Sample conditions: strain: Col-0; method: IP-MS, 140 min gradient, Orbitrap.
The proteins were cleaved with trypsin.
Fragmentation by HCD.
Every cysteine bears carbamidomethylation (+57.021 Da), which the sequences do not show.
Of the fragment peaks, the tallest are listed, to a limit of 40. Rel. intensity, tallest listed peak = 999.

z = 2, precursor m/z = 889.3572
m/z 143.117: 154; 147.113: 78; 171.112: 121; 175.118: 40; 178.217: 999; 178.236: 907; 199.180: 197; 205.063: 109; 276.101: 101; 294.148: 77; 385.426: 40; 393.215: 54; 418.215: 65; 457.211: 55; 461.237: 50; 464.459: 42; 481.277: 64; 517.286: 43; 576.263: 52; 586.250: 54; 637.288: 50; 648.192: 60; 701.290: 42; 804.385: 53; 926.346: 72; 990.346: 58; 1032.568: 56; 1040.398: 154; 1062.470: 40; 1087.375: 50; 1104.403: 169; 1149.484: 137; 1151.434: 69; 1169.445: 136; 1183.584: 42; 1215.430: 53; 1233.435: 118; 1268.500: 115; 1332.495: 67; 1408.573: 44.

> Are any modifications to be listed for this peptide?
Yes, this peptide carries oxidation on M5 and oxidation on M14.

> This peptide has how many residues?
Residues: 15.

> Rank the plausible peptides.
GLAGM[Oxidation]VENCEDEYM[Oxidation]K 99%

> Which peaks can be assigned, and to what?
147.113 y1 | 294.148 y2 | 457.211 y3 | 586.250 y4 | 701.290 y5 | 990.346 y7 | 1104.403 y8 | 1233.435 y9 | 1332.495 y10 | 171.112 b2 | 393.215 y3-CH4SO | 1040.398 y8-CH4SO | 1087.375 y8-NH3 | 1169.445 y9-CH4SO | 1215.430 y9-H2O | 1268.500 y10-CH4SO | 481.277 b6-CH4SO | 143.117 a2 | 276.101 AGM[Oxidation] internal

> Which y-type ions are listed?
y1, y2, y3, y4, y5, y7, y8, y9 and y10.

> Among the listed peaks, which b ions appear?
b2.

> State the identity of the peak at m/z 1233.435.
Identity of m/z 1233.435: y9 - the last 9 residues (ENCEDEYMK), charge 1+.